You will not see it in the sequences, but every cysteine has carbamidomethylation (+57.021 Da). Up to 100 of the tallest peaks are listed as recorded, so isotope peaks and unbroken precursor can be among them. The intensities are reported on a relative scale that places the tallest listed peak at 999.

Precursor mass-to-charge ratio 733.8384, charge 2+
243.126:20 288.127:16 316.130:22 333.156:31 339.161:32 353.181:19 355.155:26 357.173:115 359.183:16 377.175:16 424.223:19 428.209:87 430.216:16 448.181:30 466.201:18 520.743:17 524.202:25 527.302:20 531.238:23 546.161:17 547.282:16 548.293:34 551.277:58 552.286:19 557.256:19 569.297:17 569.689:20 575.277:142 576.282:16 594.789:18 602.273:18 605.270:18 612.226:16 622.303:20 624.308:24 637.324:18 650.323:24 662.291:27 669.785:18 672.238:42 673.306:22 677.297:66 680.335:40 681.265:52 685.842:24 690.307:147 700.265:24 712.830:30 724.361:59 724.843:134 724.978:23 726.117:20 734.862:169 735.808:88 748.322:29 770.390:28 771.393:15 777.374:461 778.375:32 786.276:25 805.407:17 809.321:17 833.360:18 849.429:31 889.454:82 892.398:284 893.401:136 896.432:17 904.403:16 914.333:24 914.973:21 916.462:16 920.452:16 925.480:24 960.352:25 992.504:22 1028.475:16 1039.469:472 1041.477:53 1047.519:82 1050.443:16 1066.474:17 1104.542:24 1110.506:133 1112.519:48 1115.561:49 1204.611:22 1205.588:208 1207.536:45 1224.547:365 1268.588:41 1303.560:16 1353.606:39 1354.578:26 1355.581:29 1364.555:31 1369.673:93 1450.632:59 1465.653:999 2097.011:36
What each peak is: [(333.156, "int. NAF"), (339.161, "b3-H2O"), (357.173, "b3"), (428.209, "b4"), (448.181, "int. NAFD"), (547.282, "a5"), (551.277, "y4"), (575.277, "b5"), (576.282, "b5 M+1"), (677.297, "y11^2"), (690.307, "b6"), (724.843, "p-H2O^2"), (777.374, "y6"), (778.375, "y6 M+1"), (892.398, "y7"), (893.401, "y7 M+1"), (1039.469, "y8"), (1110.506, "y9"), (1207.536, "y10-NH3"), (1224.547, "y10"), (1303.560, "b11-NH3"), (1353.606, "y11")]
Proposed peptide: IENAFDPEQEFK (confidence 0.99)
Elemental formula: C66H95N15O23
Calculated monoisotopic mass: 1465.6725 Da
Mass error: -7.0 ppm
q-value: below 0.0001
Order not fixed by the main ion series: P7-E8, Q9-K12

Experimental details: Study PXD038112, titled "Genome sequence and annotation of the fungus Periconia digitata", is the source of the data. The sample under study is from Periconia digitata. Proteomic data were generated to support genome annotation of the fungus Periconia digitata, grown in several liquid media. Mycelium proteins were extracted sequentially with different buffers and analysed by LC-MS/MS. Conditions of this sample: strain: Y3 (CNCM I-4278); material: mycelium. Cleaved with trypsin. Measurements were performed with timsTOF Pro as the instrument.